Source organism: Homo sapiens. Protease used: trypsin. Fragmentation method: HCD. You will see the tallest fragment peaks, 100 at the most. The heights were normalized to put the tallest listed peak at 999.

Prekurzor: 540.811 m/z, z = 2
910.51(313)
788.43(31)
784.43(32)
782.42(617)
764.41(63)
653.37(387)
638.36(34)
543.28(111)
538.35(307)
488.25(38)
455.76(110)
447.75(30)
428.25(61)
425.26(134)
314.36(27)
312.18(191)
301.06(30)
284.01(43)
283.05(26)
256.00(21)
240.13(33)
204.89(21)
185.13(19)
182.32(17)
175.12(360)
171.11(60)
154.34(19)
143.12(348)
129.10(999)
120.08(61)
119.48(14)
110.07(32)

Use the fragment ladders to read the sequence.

The 2+ precursor at m/z 540.811 corresponds to a neutral mass of 1079.607 Da.

The y series goes from the C-terminus, and its starting value is water plus a proton (19.018):
y1 175.12: +156.10 = R
y2 312.18: +137.06 = H
y3 425.26: +113.08 = L/I
y4 538.35: +113.09 = L/I
y5 653.37: +115.02 = D
y6 782.42: +129.05 = maybe E
y7 910.51: +128.09 = K
MH+ - last y ion: 170.10 = a gap, perhaps A + V, or G + L/I

Take a proton (1.007) as the start and read the b series from the N-terminus:
b2 171.11: +170.10 = a gap, perhaps A + V, or G + L/I
b4 428.25: +257.14 = a gap, perhaps E + K, or R + T
b5 543.28: +115.03 = D

The steps fix [gap 170.10]K[gap 129.05]DLLHR, where a mass stands for residues that they leave open. Any L could be I.

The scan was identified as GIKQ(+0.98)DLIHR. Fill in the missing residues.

GI accounts for the 170.10 gap (calc. 170.106).
Q(+0.98) accounts for the 129.05 gap (calc. 129.043).
The peptide's calculated mass is 1079.609 Da.

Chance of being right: 99%
Peaks accounted for: {"imm(H)": 110.07, "a2": 143.12, "b2": 171.11, "y1": 175.12, "y2": 312.18, "y3": 425.26, "b4": 428.25, "y7^2": 455.76, "y4": 538.35, "b5": 543.28, "b6-H2O": 638.36, "y5": 653.37, "y6-H2O": 764.41, "y6": 782.42, "y7": 910.51}